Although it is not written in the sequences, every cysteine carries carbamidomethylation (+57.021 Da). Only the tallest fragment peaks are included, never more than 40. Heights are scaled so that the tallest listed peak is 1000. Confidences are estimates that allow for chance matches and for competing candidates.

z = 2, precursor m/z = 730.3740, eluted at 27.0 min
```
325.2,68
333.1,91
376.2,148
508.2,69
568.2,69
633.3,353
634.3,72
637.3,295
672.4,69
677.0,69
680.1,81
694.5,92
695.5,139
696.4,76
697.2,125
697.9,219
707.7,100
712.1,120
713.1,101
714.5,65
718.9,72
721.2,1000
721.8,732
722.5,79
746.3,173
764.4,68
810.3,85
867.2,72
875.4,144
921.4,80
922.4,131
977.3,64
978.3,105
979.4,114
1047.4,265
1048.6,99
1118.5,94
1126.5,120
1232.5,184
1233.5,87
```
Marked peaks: 325.2: b3-NH3; 376.2: y4; 568.2: b6-NH3; 633.3: y7; 634.3: y7 M+1; 697.2: b7-NH3; 721.2: parent-H2O^2; 746.3: y8; 810.3: b8-NH3; 867.2: b9-NH3; 875.4: y9; 1047.4: y11; 1048.6: y11 M+1; 1118.5: y12; 1232.5: y13; 1233.5: y13 M+1
Peptide matches:
1. QVNAGDEIGSITAGK | very strong, 99%
Modified residues: none
Formula: C60H102N18O24
Precursor error: +1.4 ppm
Cleavages seen: 7 of 14
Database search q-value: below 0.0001
Neutral mass: 1458.733 Da

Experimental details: Sample source (organism): Eubacterium limosum. Recorded for this sample: strain: ATCC 8486; genome: CP019962.1; material: cells; treatment: gamma-butyrobetaine as growth substrate; dose: 50 mM; medium: defined anaerobic low salt medium. Proteolysis: trypsin. MS/MS acquired on Orbitrap Fusion. Fragment tolerance: 0.5 m/z.